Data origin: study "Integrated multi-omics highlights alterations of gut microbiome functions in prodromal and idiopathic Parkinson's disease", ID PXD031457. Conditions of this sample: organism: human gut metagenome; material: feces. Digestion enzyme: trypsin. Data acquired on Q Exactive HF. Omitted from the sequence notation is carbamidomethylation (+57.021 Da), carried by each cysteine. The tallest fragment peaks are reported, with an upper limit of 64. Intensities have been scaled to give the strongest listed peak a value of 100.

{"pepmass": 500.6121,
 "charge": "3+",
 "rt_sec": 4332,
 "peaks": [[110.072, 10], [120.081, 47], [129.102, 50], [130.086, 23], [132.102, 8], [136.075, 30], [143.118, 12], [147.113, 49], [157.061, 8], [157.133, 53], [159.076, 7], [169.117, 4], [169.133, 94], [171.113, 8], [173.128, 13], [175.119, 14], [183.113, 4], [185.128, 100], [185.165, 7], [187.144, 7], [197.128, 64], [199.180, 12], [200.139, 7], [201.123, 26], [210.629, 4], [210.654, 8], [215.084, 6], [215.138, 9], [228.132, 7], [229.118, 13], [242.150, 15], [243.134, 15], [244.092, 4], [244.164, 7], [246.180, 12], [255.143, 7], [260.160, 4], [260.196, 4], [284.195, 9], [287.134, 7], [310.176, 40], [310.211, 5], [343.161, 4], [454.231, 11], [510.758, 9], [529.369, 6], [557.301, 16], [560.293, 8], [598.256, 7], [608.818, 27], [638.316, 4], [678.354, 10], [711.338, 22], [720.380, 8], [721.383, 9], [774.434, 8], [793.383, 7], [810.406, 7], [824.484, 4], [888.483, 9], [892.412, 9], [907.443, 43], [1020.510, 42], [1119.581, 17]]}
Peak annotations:
- 147.113: y1 +K
- 310.176: y2 +Y
- 678.354: y5 +RPD
- 793.383: y6 +D
- 1020.510: y8 +IN
- 510.758: y8²⁺
- 1119.581: y9 +V
- 560.293: y9²⁺
- 608.818: y10²⁺ +P
- 185.128: b2 +LA
- 284.195: b3 +V
- 129.102: y1-H2O
- 130.086: y1-NH3
- 157.133: a2
- 143.118: internal-AV-CO
- 169.133: internal-VP-CO
- 171.113: internal-AV
- 197.128: internal-VP
- 200.139: internal-IN-CO
- 228.132: internal-IN
- 310.211: internal-PVI
- 343.161: internal-IND
- 136.075: immonium Y
Peptide: LAVPVINDRPDYK [almost certain]
Precursor error: +0.1 ppm
Bond coverage: 8 of 12